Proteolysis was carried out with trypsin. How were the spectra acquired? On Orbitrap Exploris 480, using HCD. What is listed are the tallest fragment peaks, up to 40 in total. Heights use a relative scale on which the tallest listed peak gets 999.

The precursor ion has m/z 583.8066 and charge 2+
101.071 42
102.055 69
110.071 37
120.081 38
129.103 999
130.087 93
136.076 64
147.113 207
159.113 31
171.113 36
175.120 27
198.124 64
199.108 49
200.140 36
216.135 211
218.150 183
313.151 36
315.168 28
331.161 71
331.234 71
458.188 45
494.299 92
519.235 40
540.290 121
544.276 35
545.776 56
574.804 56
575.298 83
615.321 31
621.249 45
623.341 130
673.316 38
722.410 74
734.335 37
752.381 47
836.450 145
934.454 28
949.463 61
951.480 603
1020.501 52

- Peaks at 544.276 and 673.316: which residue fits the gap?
  A difference of 129.040 is observed; it matches glutamate (E), residue mass 129.043.

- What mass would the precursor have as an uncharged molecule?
  The calculation (m/z − 1.00728) × 2 returns 1165.599 Da.

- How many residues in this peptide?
  Number of residues: 10.

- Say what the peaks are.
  {"147.113": "y1 +K", "218.150": "y2 +A", "331.234": "y3 +L", "494.299": "y4 +Y", "623.341": "y5 +E", "722.410": "y6 +V", "836.450": "y7 +N", "951.480": "y8 +D", "540.290": "y9^2 +K", "216.135": "b2 +SK", "331.161": "b3 +D", "544.276": "b5 +NV", "673.316": "b6 +E", "949.463": "b8 +YL", "1020.501": "b9 +A", "129.103": "y1-H2O", "130.087": "y1-NH3", "200.140": "y2-H2O", "934.454": "y8-NH3", "198.124": "b2-H2O", "199.108": "b2-NH3", "313.151": "b3-H2O", "574.804": "precursor-H2O^2", "575.298": "precursor-NH3^2", "458.188": "int. DNVE", "102.055": "E immonium", "136.076": "Y immonium"}

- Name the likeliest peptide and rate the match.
    SKDNVEYLAK | confident, 99%

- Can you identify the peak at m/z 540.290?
  The identity of the m/z 540.290 peak is y9^2: the last 9 residues (KDNVEYLAK), charge 2+.

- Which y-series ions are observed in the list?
  y1, y2, y3, y4, y5, y6, y7, y8 and y9.

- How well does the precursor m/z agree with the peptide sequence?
  Compared with the calculated m/z (583.8062), the error amounts to +0.6 ppm.

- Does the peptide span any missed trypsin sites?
  The peptide has 1, after K2.